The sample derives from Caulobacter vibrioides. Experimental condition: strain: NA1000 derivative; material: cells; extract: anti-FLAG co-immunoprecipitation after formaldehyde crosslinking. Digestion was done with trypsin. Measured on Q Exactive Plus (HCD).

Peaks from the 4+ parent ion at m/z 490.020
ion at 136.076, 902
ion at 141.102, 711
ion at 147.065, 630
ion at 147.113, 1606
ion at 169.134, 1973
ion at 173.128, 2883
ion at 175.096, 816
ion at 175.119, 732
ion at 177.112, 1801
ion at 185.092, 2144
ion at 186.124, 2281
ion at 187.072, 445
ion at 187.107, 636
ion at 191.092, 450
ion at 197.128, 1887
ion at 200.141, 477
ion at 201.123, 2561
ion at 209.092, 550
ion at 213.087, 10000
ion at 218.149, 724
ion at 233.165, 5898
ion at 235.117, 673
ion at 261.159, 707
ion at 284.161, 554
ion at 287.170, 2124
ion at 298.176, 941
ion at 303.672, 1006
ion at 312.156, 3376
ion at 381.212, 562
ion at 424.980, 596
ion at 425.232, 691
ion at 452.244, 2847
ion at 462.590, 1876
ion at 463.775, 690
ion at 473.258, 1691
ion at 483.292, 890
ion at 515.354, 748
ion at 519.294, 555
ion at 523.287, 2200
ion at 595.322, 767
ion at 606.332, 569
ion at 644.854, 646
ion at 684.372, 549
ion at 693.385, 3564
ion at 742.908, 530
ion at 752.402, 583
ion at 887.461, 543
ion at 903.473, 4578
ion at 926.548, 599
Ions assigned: 147.113 -> y1, 186.124 -> y2-H2O, 187.107 -> y2-NH3, 233.165 -> a2, 261.159 -> b2, 287.170 -> y3-CH4SO, 298.176 -> internal PVT, 303.672 -> y5 2+, 312.156 -> internal PDV, 424.980 -> y16 4+, 425.232 -> y16 4+ isotope, 452.244 -> y8 2+, 462.590 -> y13 3+, 483.292 -> internal PVTGK, 519.294 -> b10-NH3 2+, 595.322 -> y11 2+, 606.332 -> y5, 644.854 -> y12 2+, 684.372 -> y13-H2O 2+, 693.385 -> y13 2+, 742.908 -> y14 2+, 903.473 -> y8
Sequences that fit: {"IFPDVPVTGKPAEVRM[Oxidation]GK": "very likely"}
Modifications: oxidation on M16
Chemical formula: C88H145N23O25S
Explained intensity: 49%
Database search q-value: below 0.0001
Organism: Caulobacter vibrioides
Measured neutral mass: 1956.051 Da
Stretches of unproven order: I1-F2, P3-D4, T8-K10, P11-E13, V14-G17